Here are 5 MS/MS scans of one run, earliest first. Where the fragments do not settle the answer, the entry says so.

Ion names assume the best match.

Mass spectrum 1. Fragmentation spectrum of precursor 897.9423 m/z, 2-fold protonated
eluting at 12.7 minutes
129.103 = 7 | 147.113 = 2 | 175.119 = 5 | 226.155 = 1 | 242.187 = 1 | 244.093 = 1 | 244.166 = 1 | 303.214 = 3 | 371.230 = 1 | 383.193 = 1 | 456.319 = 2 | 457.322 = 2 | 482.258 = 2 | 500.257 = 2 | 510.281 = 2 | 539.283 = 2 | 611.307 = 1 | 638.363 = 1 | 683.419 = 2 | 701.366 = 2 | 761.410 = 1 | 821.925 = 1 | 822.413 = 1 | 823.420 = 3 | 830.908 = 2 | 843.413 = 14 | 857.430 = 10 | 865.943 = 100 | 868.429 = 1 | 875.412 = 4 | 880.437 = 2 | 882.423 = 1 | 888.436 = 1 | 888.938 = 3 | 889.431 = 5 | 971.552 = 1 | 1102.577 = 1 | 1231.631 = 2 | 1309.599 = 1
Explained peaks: 865.943 precursor-CH4SO++ | 175.119 y1+ | 889.431 precursor-NH3++ | 888.938 precursor-H2O++ | 1231.631 b13+ | 510.281 b6+ | 500.257 y5-CH4SO+ | 761.410 b9+ | 1102.577 b12+ | 971.552 b11+
Matches:
1. R(me2)GGPGGPPGPLMEQM(ox)GGR (unlikely, 35%)
Neutral mass: 1793.870 Da

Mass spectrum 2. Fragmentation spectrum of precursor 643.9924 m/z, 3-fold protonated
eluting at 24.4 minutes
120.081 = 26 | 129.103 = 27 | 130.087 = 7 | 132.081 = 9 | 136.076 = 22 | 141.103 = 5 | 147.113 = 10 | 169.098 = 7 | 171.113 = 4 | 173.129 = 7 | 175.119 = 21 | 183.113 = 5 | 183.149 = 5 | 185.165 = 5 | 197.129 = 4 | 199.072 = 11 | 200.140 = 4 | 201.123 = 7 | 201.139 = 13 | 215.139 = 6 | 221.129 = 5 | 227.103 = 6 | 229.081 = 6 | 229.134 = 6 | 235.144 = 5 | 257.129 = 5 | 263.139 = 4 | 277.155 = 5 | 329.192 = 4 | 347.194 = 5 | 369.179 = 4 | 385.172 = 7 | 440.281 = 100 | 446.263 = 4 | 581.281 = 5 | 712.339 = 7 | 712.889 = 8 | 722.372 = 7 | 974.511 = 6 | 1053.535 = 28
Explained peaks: nothing assigned
Matches: unidentified
Neutral mass: 1928.955 Da

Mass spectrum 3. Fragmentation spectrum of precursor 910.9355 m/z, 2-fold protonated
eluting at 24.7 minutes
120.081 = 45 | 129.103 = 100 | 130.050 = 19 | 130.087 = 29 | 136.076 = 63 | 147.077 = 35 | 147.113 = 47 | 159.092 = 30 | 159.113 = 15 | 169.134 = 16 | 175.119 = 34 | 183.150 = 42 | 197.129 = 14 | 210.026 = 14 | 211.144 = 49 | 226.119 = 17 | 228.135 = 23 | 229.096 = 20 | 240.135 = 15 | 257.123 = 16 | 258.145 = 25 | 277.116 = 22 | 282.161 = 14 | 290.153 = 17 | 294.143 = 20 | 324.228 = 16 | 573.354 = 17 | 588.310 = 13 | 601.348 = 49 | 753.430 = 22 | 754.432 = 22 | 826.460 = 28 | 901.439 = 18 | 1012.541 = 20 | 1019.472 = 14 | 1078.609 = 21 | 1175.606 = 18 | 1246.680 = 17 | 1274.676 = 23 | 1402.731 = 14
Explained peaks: nothing assigned
Matches: no reliable match
Neutral mass: 1819.856 Da

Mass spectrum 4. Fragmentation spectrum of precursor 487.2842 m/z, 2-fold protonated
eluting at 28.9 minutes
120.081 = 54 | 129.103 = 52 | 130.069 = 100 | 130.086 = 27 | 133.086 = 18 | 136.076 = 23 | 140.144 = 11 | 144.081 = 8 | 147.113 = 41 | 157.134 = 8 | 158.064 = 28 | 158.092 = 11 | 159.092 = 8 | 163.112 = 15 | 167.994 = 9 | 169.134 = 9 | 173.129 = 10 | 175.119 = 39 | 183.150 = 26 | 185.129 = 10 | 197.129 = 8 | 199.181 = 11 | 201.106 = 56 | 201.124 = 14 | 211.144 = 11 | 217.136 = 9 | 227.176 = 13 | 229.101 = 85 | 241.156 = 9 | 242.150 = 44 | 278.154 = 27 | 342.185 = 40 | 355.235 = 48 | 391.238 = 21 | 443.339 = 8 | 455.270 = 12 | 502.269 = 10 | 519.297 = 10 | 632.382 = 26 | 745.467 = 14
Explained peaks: 130.069 a1+ | 229.101 b2+ | 201.106 a2+ | 129.103 y1-H2O+ | 355.235 int(ILQ) | 242.150 int(LQ) | 147.113 y1+ | 342.185 b3+ | 158.064 b1+ | 130.086 y1-NH3+ | 278.154 y2+ | 632.382 y5+ | 391.238 y3+ | 745.467 y6+ | 227.176 int(IL) | 455.270 b4+ | 199.181 int(IL-CO) | 185.129 int(AI) | 502.269 y4-NH3+ | 519.297 y4+ | 157.134 int(AI-CO)
Matches:
1. (+26)-MAILQIMK (probable, 90%)
Modified residues: an acetaldehyde adduct on the N-terminus | Theoretical neutral mass: 972.5500 Da | Error: +3.9 ppm | Backbone bonds with an ion: 7 of 7 | Protein: Transcription intermediary factor 1-beta (TRIM28, Q13263) | Species: Homo sapiens | Neutral mass: 972.554 Da | Order taken from the database: none

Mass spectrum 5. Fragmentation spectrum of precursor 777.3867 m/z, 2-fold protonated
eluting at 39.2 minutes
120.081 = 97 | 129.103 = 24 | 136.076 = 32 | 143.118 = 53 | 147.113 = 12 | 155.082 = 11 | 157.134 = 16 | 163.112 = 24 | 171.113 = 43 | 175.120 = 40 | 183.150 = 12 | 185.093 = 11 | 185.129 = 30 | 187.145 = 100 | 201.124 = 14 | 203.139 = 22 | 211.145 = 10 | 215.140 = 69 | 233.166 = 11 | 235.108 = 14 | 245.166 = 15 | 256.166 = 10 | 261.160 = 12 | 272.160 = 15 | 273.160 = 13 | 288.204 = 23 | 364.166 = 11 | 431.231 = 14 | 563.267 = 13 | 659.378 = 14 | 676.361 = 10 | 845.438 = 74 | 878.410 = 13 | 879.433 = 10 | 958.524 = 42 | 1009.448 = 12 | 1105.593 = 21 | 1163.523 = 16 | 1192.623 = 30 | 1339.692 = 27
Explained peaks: 120.081 Imm-F | 185.129 b2+ | 203.139 y2+ | 157.134 a2+ | 1163.523 b11-H2O+ | 272.160 int(TLG) | 878.410 b8+ | 563.267 b5+ | 1009.448 b9+ | 256.166 b3+
Matches:
1. LAAC(cam)FLDSMATLGLA (probable, 90%)
Modified residues: carbamidomethylation on C4 | Theoretical neutral mass: 1552.7629 Da | Error: -2.6 ppm | Backbone bonds with an ion: 6 of 14 | Neutral mass: 1552.759 Da | Order taken from the database: L1-A2, C4-F5, L6-S8, A10-G13, L14-A15

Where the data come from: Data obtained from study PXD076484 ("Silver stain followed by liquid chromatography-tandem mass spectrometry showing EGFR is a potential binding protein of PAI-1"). The origin of the sample is Homo sapiens. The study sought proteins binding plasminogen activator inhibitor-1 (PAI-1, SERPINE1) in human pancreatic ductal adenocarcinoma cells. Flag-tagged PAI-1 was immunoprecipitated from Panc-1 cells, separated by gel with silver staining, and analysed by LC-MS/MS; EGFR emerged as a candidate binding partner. The sample: strain: Panc-1; material: pancreatic ductal adenocarcinoma cells; treatment: pull-down with bait Flag-PAI-1; extract: anti-Flag immunoprecipitate. The proteins underwent trypsin digestion. Instrument and fragmentation method: Q Exactive Plus, HCD.